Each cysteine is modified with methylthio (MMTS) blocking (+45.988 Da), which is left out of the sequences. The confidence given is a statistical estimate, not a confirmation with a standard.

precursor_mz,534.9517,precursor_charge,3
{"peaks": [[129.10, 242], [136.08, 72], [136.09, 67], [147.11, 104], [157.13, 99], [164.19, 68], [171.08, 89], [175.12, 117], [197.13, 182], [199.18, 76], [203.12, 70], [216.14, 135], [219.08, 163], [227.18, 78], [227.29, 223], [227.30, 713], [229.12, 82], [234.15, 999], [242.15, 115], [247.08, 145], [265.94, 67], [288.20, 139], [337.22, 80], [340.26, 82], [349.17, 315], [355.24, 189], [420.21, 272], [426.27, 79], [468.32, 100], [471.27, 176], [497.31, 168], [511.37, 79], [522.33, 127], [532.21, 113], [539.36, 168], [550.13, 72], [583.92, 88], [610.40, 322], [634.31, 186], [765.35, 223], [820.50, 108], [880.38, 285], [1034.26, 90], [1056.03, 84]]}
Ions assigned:
y1 147.11
y2 234.15
y3 349.17
y4 420.21
y6 634.31
y7 765.35
y8 880.38
b2 242.15
b3 355.24
b4 468.32
b5 539.36
b6 610.40
y1-H2O 129.10
y2-H2O 216.14
b3-H2O 337.22
b5-NH3 522.33
b8-H2O 820.50
a5 511.37
internal-LL-CO 199.18
internal-DM-CO 219.08
internal-LL 227.18
internal-ID 229.12
internal-DM 247.08
internal-LLL 340.26
Top candidate: QLLLAAIDMVDAN[Deamidated]SK (99%)
Mods: deamidation on N13 | Chemical formula: C69H119N17O24S | Precursor mass error: -0.1 ppm | Intensity explained: 63% | Precursor neutral mass: 1601.833 Da

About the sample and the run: Species: Arabidopsis thaliana. The sample: strain: Col-0; material: seedlings, 7-day-old; extract: streptavidin pull-down of biotinylated proteins, on-bead trypsin digest. Cleaved with trypsin. Instrument: Orbitrap Exploris 480 (fragmentation by HCD).